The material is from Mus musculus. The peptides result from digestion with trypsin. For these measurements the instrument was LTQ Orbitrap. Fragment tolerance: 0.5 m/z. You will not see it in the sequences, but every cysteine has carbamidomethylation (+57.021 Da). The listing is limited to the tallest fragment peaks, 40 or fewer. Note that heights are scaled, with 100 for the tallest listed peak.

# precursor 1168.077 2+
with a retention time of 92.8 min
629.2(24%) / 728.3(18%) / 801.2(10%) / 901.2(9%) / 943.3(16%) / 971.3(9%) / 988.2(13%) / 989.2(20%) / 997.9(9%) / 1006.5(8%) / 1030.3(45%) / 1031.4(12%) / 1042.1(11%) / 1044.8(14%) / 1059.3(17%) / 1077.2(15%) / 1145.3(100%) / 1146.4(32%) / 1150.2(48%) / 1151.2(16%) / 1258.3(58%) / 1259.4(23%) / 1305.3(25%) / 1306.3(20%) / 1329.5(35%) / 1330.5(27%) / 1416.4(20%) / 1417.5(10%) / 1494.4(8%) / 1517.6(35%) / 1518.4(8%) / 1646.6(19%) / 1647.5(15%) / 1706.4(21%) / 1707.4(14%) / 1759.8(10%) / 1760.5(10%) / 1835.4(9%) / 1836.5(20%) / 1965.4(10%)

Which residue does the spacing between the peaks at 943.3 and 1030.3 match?
The distance between the peaks is 87.0, which fits the residue mass of serine (S), 87.0.

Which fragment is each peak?
mz,ion
629.2,y5
728.3,y6
801.2,b7-NH3
901.2,b8-H2O
943.3,y8
988.2,b9-H2O
989.2,b9-NH3
1006.5,b9
1030.3,y9
1031.4,y9 iso1
1044.8,y19-H2O++
1059.3,b10-H2O
1077.2,b10
1145.3,y10
1146.4,y10 iso1
1258.3,y11
1259.4,y11 iso1
1305.3,b12
1306.3,b12 iso1
1329.5,y12
1330.5,y12 iso1
1416.4,y13
1417.5,y13 iso1
1517.6,y14
1518.4,y14 iso1
1646.6,y15
1647.5,y15 iso1
1706.4,b16
1707.4,b16 iso1
1759.8,y16

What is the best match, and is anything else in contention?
{"NNLSFIETSALDSTNVEEAFK[Label:13C(6)]": "99%"}

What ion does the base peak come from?
m/z 1145.3 is due to y10, that is, the last 10 residues (DSTNVEEAFK), charge 1+.

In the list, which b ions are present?
b9, b10, b12 and b16.

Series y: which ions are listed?
y5, y6, y8, y9, y10, y11, y12, y13, y14, y15 and y16.